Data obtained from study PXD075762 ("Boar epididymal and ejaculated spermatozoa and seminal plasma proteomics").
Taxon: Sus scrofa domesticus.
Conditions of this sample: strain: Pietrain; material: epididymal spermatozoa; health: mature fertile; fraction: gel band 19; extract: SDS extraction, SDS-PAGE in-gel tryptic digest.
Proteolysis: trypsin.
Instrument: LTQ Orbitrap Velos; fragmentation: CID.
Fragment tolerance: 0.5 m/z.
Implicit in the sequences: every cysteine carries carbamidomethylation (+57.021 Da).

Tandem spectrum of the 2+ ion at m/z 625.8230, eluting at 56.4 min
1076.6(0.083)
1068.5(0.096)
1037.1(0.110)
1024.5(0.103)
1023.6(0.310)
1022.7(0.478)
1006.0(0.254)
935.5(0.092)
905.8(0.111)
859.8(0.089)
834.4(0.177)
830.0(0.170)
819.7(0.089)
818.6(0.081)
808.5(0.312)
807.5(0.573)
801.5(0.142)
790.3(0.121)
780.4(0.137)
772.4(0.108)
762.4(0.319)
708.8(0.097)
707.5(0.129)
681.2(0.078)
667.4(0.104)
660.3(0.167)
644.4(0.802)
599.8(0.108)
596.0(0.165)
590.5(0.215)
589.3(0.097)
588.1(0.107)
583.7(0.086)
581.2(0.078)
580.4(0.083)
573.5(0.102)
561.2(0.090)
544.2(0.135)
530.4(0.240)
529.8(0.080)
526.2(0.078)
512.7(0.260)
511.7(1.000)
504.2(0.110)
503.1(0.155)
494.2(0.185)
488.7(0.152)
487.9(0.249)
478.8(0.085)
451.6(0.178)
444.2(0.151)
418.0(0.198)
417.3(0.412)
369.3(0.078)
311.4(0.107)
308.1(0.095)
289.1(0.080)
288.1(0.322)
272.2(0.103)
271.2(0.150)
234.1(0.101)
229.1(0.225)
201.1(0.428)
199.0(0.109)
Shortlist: {"DISQYNLEIR": "very strong, 99%"}
Modified residues: none | Matched intensity: 48% | Cleavages seen: 7 of 9 | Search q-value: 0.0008 | Observed mass: 1249.631 Da
Identified fragments:
1076.6(0.083) b9
1068.5(0.096) unassigned
1037.1(0.110) unassigned
1024.5(0.103) unassigned
1023.6(0.310) y8 iso1
1022.7(0.478) y8
1006.0(0.254) unassigned
935.5(0.092) y7
905.8(0.111) unassigned
859.8(0.089) unassigned
834.4(0.177) b7
830.0(0.170) unassigned
819.7(0.089) unassigned
818.6(0.081) unassigned
808.5(0.312) y6 iso1
807.5(0.573) y6
801.5(0.142) unassigned
790.3(0.121) unassigned
780.4(0.137) unassigned
772.4(0.108) unassigned
762.4(0.319) unassigned
708.8(0.097) unassigned
707.5(0.129) unassigned
681.2(0.078) unassigned
667.4(0.104) unassigned
660.3(0.167) unassigned
644.4(0.802) y5
599.8(0.108) unassigned
596.0(0.165) unassigned
590.5(0.215) unassigned
589.3(0.097) unassigned
588.1(0.107) unassigned
583.7(0.086) unassigned
581.2(0.078) unassigned
580.4(0.083) unassigned
573.5(0.102) unassigned
561.2(0.090) unassigned
544.2(0.135) unassigned
530.4(0.240) y4
529.8(0.080) unassigned
526.2(0.078) unassigned
512.7(0.260) unassigned
511.7(1.000) y8^2
504.2(0.110) unassigned
503.1(0.155) unassigned
494.2(0.185) unassigned
488.7(0.152) unassigned
487.9(0.249) unassigned
478.8(0.085) unassigned
451.6(0.178) unassigned
444.2(0.151) b4
418.0(0.198) unassigned
417.3(0.412) y3
369.3(0.078) unassigned
311.4(0.107) unassigned
308.1(0.095) unassigned
289.1(0.080) unassigned
288.1(0.322) y2 or a3
272.2(0.103) unassigned
271.2(0.150) y2-NH3
234.1(0.101) unassigned
229.1(0.225) b2
201.1(0.428) a2
199.0(0.109) unassigned